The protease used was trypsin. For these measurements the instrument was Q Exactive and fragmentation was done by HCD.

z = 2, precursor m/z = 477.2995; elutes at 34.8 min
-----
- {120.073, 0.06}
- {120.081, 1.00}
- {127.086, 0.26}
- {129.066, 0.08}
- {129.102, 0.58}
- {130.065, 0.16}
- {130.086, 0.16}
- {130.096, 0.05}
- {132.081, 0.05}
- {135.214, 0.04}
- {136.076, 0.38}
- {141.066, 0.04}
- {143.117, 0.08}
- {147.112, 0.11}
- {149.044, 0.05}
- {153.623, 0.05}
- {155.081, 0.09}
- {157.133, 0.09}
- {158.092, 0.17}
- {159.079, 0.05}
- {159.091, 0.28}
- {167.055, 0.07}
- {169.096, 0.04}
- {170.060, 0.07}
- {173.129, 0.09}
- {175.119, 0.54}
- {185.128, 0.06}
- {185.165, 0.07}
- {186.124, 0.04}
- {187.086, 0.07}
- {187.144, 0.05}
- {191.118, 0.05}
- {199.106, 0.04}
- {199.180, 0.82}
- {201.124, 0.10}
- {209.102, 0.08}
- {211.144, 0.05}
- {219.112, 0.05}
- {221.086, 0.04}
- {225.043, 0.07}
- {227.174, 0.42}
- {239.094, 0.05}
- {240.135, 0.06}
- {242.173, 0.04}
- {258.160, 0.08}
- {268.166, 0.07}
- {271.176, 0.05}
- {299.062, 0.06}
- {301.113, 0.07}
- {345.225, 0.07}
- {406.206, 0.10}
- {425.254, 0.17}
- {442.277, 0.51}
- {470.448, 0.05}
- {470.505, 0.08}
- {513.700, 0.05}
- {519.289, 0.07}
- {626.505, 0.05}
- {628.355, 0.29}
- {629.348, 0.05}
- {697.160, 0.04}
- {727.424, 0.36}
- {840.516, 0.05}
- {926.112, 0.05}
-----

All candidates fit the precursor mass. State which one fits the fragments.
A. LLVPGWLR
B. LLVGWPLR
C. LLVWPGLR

Answer: C
For the b and y ions, the match counts are 5 for A, 5 for B and 7 for C.

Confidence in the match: very strong, 99%
Annotation: 199.180 (a2), 175.119 (y1), 442.277 (y4), 227.174 (b2), 727.424 (y6), 628.355 (y5), 159.091 (imm. W), 127.086 (int PG-CO), 425.254 (y4-NH3), 158.092 (y1-NH3), 155.081 (int PG), 268.166 (int PGL), 345.225 (y3), 840.516 (y7), 271.176 (y2-NH3)